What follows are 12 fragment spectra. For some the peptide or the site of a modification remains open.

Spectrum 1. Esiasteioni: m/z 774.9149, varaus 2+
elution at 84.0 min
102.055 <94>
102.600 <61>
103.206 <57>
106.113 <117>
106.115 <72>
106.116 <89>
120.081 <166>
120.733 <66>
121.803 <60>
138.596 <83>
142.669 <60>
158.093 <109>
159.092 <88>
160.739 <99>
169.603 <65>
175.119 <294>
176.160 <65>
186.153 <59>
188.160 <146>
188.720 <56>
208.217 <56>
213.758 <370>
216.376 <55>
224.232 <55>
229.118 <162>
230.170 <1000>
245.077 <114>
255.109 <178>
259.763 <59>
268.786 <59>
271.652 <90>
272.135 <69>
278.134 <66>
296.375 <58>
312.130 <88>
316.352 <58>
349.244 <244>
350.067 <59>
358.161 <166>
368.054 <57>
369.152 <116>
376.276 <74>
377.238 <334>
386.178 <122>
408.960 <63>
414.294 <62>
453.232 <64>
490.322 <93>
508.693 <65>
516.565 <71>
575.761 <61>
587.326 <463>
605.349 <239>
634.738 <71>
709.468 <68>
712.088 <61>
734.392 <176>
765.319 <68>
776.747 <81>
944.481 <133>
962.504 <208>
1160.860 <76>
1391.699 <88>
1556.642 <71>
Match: (tmt)-FIDEIDAIGGNR (confidence 0.99)
Fragment ions: immonium E = 102.055, immonium F = 120.081, y1-NH3 = 158.093, y1 = 175.119, cleaved tag = 230.170, y2-NH3 = 272.135, a1 = 349.244, int(IDE) = 358.161, b1 = 377.238, y4-NH3 = 386.178, b2 = 490.322, y6 = 587.326, b3 = 605.349, b4 = 734.392, y9 = 944.481, b6 = 962.504

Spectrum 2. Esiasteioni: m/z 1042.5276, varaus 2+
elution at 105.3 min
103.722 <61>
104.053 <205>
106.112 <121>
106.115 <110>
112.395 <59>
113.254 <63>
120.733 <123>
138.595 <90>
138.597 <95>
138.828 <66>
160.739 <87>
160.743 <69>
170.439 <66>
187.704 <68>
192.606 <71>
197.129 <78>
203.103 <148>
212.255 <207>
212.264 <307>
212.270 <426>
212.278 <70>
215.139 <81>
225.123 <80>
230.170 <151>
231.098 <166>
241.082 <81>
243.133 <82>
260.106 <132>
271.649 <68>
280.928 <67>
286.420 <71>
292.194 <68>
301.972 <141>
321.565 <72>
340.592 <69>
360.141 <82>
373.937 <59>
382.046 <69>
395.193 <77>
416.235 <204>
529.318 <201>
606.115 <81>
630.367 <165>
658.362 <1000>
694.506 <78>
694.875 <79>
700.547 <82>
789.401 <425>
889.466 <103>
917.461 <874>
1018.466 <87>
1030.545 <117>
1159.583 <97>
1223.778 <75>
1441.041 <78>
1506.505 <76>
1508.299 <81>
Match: (tmt)-ADLEMQIESLTEELAY (confidence 0.45)
Fragment ions: immonium M = 104.053, cleaved tag = 230.170, int(TEE) = 360.141, b2 = 416.235, b3 = 529.318, a4 = 630.367, b4 = 658.362, b5 = 789.401, a6 = 889.466, b6 = 917.461, b7 = 1030.545, b8 = 1159.583

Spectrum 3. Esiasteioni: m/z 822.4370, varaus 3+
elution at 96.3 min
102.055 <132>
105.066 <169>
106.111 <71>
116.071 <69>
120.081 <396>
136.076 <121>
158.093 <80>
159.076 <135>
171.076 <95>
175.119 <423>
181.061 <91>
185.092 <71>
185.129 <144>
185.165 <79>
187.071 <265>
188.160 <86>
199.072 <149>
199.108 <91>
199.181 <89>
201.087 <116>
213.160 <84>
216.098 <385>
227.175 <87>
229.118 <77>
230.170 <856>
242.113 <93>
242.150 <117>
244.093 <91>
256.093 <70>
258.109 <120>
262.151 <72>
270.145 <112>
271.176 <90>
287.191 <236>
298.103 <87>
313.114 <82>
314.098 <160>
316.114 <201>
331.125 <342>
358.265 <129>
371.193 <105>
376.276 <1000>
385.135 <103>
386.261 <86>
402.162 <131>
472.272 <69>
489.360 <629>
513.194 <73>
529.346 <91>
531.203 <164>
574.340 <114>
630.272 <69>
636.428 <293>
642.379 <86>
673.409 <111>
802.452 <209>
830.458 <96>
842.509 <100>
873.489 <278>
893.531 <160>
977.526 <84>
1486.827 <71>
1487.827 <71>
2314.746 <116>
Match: SQDAEVGDGTTSVVLLAGEFLK(tmt) (confidence 0.90)
Fragment ions: immonium E = 102.055, immonium F = 120.081, b2-NH3 = 199.072, b2 = 216.098, cleaved tag = 230.170, int(LAG) = 242.150, int(AGE) = 258.109, int(DAE-H2O) = 298.103, b3-H2O = 313.114, b3-NH3 = 314.098, int(DAE) = 316.114, b3 = 331.125, y1-H2O = 358.265, int(LAGE) = 371.193, y1 = 376.276, b4-NH3 = 385.135, b4 = 402.162, y2 = 489.360, b5-H2O = 513.194, b5 = 531.203, b6 = 630.272, y3 = 636.428, y6 = 893.531

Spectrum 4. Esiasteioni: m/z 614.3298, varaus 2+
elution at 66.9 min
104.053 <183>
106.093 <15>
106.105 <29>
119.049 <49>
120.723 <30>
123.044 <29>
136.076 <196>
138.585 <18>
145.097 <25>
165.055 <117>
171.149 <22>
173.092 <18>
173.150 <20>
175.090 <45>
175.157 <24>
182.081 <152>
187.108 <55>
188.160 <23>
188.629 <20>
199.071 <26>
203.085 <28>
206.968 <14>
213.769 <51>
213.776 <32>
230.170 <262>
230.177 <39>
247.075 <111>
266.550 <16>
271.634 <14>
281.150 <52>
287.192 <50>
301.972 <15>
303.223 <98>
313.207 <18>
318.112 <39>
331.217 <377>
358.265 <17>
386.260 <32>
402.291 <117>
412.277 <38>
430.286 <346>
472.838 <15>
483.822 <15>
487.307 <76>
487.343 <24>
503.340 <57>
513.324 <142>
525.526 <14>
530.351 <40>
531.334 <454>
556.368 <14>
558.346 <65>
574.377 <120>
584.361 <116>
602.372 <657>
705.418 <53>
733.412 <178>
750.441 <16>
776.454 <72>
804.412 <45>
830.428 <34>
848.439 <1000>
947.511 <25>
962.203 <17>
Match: (tmt)-TVTAMDVVY (confidence 0.99)
Fragment ions: immonium M = 104.053, immonium Y = 136.076, int(TA-CO) = 145.097, int(TA) = 173.092, int(AM-CO) = 175.090, y1 = 182.081, int(AM) = 203.085, cleaved tag = 230.170, int(MD) = 247.075, y2 = 281.150, a1 = 303.223, int(AMD) = 318.112, b1 = 331.217, a2 = 402.291, b2-H2O = 412.277, b2 = 430.286, a3 = 503.340, b3-H2O = 513.324, b3 = 531.334, a4 = 574.377, b4-H2O = 584.361, b4 = 602.372, a5 = 705.418, b5 = 733.412, b6-H2O = 830.428, b6 = 848.439, b7 = 947.511

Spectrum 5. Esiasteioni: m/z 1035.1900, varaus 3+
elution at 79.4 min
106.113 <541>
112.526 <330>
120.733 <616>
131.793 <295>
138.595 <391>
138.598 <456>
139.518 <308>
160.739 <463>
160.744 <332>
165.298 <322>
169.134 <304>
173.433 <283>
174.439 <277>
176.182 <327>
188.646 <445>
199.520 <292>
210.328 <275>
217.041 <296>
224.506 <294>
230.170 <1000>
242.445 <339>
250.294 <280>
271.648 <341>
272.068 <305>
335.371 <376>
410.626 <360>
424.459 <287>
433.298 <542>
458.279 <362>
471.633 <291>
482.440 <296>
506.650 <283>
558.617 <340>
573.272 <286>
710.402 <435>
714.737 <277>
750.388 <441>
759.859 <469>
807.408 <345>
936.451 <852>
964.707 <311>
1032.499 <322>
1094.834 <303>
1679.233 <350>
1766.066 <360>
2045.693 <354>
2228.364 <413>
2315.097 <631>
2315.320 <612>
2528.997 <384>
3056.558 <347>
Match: (tmt)-EVYEGEVTELTPVETENPM(ox)GGYGK(tmt) at M+1 (confidence 0.65)
Fragment ions: cleaved tag = 230.170, y2 = 433.298, b2 = 458.279, y5 = 710.402, b4 = 750.388, b5 = 807.408, b6 = 936.451

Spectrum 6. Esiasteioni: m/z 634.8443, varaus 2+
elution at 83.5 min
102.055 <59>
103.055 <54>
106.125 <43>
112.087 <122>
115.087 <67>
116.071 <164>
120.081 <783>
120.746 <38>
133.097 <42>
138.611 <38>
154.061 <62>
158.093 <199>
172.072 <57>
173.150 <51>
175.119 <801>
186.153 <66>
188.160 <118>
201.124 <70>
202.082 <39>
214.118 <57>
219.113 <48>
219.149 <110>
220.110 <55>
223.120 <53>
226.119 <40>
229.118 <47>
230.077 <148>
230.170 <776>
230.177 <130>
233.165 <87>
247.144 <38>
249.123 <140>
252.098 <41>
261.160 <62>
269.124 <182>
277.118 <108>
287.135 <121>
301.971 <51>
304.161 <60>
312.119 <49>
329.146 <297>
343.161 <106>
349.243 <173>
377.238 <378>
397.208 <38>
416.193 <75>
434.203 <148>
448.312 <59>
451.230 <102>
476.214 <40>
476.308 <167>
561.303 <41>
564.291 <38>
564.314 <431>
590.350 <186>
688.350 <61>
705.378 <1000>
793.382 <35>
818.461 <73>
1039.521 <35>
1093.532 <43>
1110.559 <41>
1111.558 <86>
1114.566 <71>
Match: (tmt)-FVNDIFER (confidence 0.99)
Fragment ions: immonium E = 102.055, immonium R-NH3 = 112.087, immonium F = 120.081, y1-NH3 = 158.093, y1 = 175.119, int(DI-CO) = 201.124, int(ND-CO) = 202.082, int(VN) = 214.118, int(DI) = 229.118, int(ND) = 230.077, cleaved tag = 230.170, int(IF-CO) = 233.165, int(FE-CO) = 249.123, int(IF) = 261.160, int(FE) = 277.118, y2-NH3 = 287.135, y2 = 304.161, int(VND) = 329.146, int(NDI) = 343.161, a1 = 349.243, b1 = 377.238, y3-NH3 = 434.203, a2 = 448.312, y3 = 451.230, b2 = 476.308, y4 = 564.314, b3 = 590.350, b4-NH3 = 688.350, b4 = 705.378, y6 = 793.382, b5 = 818.461

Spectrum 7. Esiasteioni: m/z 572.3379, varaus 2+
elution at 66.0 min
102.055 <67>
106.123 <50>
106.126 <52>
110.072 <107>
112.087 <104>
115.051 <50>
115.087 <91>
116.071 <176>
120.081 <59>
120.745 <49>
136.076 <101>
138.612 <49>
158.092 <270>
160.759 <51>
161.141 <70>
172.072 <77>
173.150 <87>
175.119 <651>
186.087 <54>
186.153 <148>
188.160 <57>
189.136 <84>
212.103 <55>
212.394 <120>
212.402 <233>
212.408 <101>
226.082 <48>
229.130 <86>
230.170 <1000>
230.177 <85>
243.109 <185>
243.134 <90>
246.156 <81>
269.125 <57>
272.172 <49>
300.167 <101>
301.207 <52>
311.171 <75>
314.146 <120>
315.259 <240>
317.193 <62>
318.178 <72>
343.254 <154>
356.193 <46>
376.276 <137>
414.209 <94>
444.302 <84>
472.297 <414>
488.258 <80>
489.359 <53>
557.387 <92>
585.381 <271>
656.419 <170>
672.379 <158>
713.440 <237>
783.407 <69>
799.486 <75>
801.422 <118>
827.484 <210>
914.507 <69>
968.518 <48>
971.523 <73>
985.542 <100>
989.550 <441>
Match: (tmt)-LELAGNAAR (confidence 0.99)
Fragment ions: immonium E = 102.055, immonium R-NH3 = 112.087, y1-NH3 = 158.092, int(GN) = 172.072, y1 = 175.119, int(NA) = 186.087, y2-NH3 = 229.130, cleaved tag = 230.170, int(AGN) = 243.109, int(EL) = 243.134, y2 = 246.156, y3-NH3 = 300.167, int(AGNA) = 314.146, a1 = 315.259, y3 = 317.193, b1 = 343.254, int(LAGN) = 356.193, y4-NH3 = 414.209, a2 = 444.302, b2 = 472.297, y5 = 488.258, a3 = 557.387, b3 = 585.381, b4 = 656.419, y7 = 672.379, b5 = 713.440, y8-H2O = 783.407, a6 = 799.486, y8 = 801.422, b6 = 827.484

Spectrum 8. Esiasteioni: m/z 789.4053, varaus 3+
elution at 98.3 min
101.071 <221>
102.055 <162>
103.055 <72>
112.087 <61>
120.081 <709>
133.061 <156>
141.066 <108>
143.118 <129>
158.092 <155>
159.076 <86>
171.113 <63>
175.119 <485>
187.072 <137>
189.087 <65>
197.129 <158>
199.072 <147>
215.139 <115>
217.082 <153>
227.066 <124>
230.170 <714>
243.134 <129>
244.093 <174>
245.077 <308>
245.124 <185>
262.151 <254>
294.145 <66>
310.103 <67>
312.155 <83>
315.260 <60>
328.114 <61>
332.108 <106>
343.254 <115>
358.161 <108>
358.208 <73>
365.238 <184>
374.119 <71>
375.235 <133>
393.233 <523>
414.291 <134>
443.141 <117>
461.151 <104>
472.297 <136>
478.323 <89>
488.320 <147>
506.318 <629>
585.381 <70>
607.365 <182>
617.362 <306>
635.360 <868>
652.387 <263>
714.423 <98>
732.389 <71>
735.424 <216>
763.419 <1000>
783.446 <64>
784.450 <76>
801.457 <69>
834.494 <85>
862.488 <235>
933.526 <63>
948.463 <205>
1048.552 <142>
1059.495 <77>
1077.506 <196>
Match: (tmt)-YLEQVADQIESEDELISR (confidence 0.99)
Fragment ions: immonium Q = 101.071, immonium E = 102.055, immonium R-NH3 = 112.087, int(VA-CO) = 143.118, y1-NH3 = 158.092, int(AD-CO) = 159.076, int(VA) = 171.113, y1 = 175.119, int(AD) = 187.072, int(ES-CO) = 189.087, int(ES-H2O) = 199.072, int(LE-CO) = 215.139, int(ES) = 217.082, int(ED-H2O) = 227.066, cleaved tag = 230.170, int(LE) = 243.134, int(DQ) = 244.093, int(ED) = 245.077, y2-NH3 = 245.124, y2 = 262.151, int(SED) = 332.108, int(DEL) = 358.161, y3-NH3 = 358.208, a1 = 365.238, int(EDE) = 374.119, y3 = 375.235, b1 = 393.233, int(ESED) = 461.151, a2 = 478.323, y4 = 488.320, b2 = 506.318, a3 = 607.365, y5 = 617.362, b3 = 635.360, y6 = 732.389, a4 = 735.424, b4 = 763.419, a5 = 834.494, b5 = 862.488, b6 = 933.526, y8 = 948.463, b7 = 1048.552, y9-H2O = 1059.495, y9 = 1077.506

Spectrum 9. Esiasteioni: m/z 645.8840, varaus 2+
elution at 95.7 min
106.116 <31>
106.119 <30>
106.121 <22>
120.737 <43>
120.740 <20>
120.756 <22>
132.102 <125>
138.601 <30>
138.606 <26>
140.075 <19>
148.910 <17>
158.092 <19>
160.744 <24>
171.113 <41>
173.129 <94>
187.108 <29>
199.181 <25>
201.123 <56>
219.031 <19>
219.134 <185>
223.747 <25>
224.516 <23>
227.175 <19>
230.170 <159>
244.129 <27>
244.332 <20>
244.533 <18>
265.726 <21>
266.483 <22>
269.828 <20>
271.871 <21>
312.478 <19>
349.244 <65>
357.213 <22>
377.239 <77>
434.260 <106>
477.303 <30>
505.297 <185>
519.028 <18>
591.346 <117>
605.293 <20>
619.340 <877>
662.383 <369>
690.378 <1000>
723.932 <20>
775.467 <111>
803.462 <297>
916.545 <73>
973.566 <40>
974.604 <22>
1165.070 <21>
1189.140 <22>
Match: (tmt)-FGANAILGVSL (confidence 0.99)
Fragment ions: y1 = 132.102, int(LG) = 171.113, int(VS) = 187.108, int(IL-CO) = 199.181, y2-H2O = 201.123, y2 = 219.134, int(IL) = 227.175, cleaved tag = 230.170, int(GVS) = 244.129, a1 = 349.244, y4-H2O = 357.213, b1 = 377.239, b2 = 434.260, a3 = 477.303, b3 = 505.297, a4 = 591.346, b4 = 619.340, a5 = 662.383, b5 = 690.378, a6 = 775.467, b6 = 803.462, b7 = 916.545, b8 = 973.566

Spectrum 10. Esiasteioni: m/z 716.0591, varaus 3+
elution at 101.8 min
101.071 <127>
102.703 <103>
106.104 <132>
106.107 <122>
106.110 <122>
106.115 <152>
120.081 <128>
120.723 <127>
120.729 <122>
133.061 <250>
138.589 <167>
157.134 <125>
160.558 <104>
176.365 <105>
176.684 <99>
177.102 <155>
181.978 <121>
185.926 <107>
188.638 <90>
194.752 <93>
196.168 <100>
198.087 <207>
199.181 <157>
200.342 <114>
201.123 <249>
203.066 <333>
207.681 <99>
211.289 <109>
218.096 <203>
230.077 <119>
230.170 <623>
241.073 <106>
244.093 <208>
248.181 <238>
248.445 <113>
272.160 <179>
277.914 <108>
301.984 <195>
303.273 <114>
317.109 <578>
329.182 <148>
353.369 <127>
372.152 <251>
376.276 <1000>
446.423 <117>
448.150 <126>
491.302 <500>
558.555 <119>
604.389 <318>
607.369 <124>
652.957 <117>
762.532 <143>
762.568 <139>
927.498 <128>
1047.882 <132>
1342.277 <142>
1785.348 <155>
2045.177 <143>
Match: SDNMIIQSIALLDQLDK(tmt) (confidence 0.90)
Fragment ions: immonium Q = 101.071, b2 = 203.066, cleaved tag = 230.170, int(SIA) = 272.160, b3 = 317.109, int(IQS) = 329.182, y1 = 376.276, b4 = 448.150, y2 = 491.302, y3 = 604.389

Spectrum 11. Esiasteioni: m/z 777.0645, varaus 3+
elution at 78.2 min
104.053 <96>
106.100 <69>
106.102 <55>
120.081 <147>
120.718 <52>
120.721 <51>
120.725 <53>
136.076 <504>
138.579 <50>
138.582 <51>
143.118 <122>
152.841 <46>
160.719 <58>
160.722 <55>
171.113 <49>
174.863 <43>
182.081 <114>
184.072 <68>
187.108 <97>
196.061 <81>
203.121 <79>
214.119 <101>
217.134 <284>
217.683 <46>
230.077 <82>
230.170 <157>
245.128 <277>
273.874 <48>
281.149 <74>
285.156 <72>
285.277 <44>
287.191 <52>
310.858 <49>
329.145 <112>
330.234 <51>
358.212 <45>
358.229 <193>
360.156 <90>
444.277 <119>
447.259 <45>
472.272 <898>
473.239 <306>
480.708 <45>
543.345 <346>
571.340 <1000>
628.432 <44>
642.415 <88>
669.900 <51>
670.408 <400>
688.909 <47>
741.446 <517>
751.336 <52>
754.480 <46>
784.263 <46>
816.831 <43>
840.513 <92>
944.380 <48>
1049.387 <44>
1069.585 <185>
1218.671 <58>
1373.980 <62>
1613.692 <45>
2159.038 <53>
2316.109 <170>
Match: (tmt)-GANVVAVNDPFIDVNYMVY (confidence 0.99)
Fragment ions: immonium M = 104.053, immonium F = 120.081, immonium Y = 136.076, int(VA-CO) = 143.118, int(VA) = 171.113, y1 = 182.081, int(NV) = 214.119, int(PF-CO) = 217.134, int(ND) = 230.077, cleaved tag = 230.170, int(PF) = 245.128, y2 = 281.149, int(ANV) = 285.156, b1 = 287.191, int(VND) = 329.145, a2 = 330.234, int(PFI) = 358.212, b2 = 358.229, int(DPF) = 360.156, a3 = 444.277, b3 = 472.272, int(DPFI) = 473.239, a4 = 543.345, b4 = 571.340, a5 = 642.415, b5 = 670.408, b6 = 741.446, b7 = 840.513, b9 = 1069.585

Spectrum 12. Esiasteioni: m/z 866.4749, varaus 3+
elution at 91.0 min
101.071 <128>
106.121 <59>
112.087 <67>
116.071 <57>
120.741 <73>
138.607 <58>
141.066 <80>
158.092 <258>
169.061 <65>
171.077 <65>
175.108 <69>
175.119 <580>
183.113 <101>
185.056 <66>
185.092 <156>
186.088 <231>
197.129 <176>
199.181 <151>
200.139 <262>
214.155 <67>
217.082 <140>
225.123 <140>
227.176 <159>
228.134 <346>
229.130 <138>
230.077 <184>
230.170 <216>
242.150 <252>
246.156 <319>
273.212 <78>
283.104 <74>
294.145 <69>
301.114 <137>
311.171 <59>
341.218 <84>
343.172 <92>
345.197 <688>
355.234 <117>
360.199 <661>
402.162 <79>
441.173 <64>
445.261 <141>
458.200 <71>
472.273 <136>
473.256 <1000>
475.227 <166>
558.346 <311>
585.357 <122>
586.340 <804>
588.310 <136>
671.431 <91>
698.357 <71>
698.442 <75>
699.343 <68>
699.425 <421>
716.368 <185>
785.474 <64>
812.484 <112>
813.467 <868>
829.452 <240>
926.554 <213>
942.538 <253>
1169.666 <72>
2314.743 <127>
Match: (tmt)-N(deam)QILNLTTDNANILLQIDNAR (confidence 0.98)
Fragment ions: immonium Q = 101.071, immonium R-NH3 = 112.087, y1-NH3 = 158.092, y1 = 175.119, int(NA) = 186.088, int(IL-CO) = 199.181, int(LN-CO) = 200.139, int(QI-CO) = 214.155, int(TD) = 217.082, int(IL) = 227.176, int(LN) = 228.134, y2-NH3 = 229.130, int(DN) = 230.077, cleaved tag = 230.170, int(QI) = 242.150, y2 = 246.156, int(DNA) = 301.114, int(ILN) = 341.218, y3-NH3 = 343.172, b1 = 345.197, int(QIL) = 355.234, y3 = 360.199, int(TDNA) = 402.162, a2 = 445.261, y4-NH3 = 458.200, b2 = 473.256, y4 = 475.227, a3 = 558.346, b3 = 586.340, y5 = 588.310, a4 = 671.431, y6-H2O = 698.357, y6-NH3 = 699.343, b4 = 699.425, y6 = 716.368, a5 = 785.474, b5 = 813.467, y7 = 829.452, b6 = 926.554, y8 = 942.538, y10 = 1169.666

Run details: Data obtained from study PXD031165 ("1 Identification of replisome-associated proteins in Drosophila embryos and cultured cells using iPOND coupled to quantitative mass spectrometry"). Sample source (organism): Drosophila melanogaster. The sample: material: whole embryos; time: 3-5 h after egg laying (post-MZT); extract: iPOND streptavidin pull-down of EdU-labelled nascent chromatin; multiplexed conditions: EdU pulse and thymidine chase replicates. The enzyme used for digestion was trypsin. For these spectra the fragmentation method was HCD.